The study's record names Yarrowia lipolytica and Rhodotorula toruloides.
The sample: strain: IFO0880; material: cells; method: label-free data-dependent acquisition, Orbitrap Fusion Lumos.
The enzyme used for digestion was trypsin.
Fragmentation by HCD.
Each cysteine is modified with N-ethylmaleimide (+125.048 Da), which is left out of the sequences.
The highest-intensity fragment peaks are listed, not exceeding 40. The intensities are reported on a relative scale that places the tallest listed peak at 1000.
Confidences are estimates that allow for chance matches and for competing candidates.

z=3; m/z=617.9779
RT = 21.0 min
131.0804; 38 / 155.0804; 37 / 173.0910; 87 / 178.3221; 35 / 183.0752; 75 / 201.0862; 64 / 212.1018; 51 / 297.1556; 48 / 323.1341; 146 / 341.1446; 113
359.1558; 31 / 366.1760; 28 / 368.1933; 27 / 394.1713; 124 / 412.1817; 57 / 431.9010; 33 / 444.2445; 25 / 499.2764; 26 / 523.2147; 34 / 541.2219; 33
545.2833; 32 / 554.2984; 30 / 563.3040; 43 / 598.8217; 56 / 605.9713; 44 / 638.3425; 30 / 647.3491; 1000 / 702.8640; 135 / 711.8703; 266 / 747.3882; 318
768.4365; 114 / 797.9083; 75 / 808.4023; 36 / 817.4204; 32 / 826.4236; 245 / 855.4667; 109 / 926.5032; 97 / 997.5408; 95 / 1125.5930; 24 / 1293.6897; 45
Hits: {"EAGTAEPAQAASPARPAEK": "confident"}
Elemental formula: C77H126N24O29
Theoretical neutral mass: 1850.9123 Da
Mass error: -0.2 ppm
Observed mass: 1850.912 Da
Order not fixed by the main ion series: E1-A2, P13-R15, P16-K19
Assignments:
444.2445 → y4+
768.4365 → y7+
855.4667 → y8+
926.5032 → y9+
997.5408 → y10+
499.2764 → y10++
1125.5930 → y11+
563.3040 → y11++
598.8217 → y12++
1293.6897 → y13+
647.3491 → y13++
711.8703 → y14++
747.3882 → y15++
797.9083 → y16++
826.4236 → y17++
201.0862 → b2+
359.1558 → b4+
554.2984 → y11-H2O++
638.3425 → y13-H2O++
702.8640 → y14-H2O++
817.4204 → y17-H2O++
183.0752 → b2-H2O+
341.1446 → b4-H2O+
412.1817 → b5-H2O+
541.2219 → b6-H2O+
173.0910 → a2+
297.1556 → internal PAQ
368.1933 → internal PAQA